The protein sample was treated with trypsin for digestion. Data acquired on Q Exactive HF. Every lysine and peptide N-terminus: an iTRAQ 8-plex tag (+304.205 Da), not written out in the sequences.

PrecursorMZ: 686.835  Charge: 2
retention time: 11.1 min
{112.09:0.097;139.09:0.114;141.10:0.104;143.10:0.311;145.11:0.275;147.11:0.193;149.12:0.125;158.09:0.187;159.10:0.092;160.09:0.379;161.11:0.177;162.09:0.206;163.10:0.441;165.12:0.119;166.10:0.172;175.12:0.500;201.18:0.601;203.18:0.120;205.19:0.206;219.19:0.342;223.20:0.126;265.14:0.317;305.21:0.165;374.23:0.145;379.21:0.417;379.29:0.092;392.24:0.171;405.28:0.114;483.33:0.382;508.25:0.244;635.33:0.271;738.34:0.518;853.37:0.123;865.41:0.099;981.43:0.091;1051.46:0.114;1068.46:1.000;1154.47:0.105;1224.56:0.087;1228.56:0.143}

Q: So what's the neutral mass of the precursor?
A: Take the m/z, subtract 1.00728, multiply what remains by 2, and you get 1371.655 Da.

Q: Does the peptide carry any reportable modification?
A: Nope.

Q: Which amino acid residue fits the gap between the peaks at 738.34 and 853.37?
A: The spacing comes out at 115.03. That corresponds to aspartate (D), residue mass 115.03.

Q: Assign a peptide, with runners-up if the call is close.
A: {"SQDTEEGFR": "99%"}

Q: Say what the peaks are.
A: imm R-NH3 at 112.09; y(1)-NH3 at 158.09; y(1) at 175.12; intact tag at 305.21; y(3) at 379.21; b(1) at 392.24; y(4) at 508.25; b(3) at 635.33; y(6) at 738.34; y(7) at 853.37; y(8) at 981.43

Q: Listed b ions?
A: b1 and b3.

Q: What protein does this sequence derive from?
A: MYG1 exonuclease (A0A3Q1GNK8), residues 233 to 241 (other genes whose proteins hold it: 1).

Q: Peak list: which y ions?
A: y1, y3, y4, y6, y7 and y8.

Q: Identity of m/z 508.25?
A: Peak at m/z 508.25, assigned y(4): the last 4 residues (EGFR), charge 1+.